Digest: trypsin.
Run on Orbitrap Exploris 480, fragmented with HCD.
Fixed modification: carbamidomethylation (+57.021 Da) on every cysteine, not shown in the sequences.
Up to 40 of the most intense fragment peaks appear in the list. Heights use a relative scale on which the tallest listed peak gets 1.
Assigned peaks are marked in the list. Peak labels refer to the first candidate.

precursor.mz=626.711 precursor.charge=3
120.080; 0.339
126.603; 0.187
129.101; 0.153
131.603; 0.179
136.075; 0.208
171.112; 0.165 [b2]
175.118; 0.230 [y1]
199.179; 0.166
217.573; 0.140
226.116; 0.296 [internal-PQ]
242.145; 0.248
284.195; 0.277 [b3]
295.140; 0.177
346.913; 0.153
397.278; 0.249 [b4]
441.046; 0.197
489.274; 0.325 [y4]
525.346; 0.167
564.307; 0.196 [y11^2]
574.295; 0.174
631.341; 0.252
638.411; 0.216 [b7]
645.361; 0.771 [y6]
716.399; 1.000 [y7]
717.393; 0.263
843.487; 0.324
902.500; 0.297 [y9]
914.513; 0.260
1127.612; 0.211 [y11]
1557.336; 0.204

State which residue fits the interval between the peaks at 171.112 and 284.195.
Observed difference: 113.083. Matching residue: leucine or isoleucine (L/I). Residue mass: 113.084.

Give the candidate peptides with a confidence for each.
IGLLLAGLPQSVAGVTVNR - 0.99

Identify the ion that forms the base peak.
The peak at m/z 716.399 belongs to y7, i.e. the last 7 residues (AGVTVNR), charge 1+.

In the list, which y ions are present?
y1, y4, y6, y7, y9 and y11.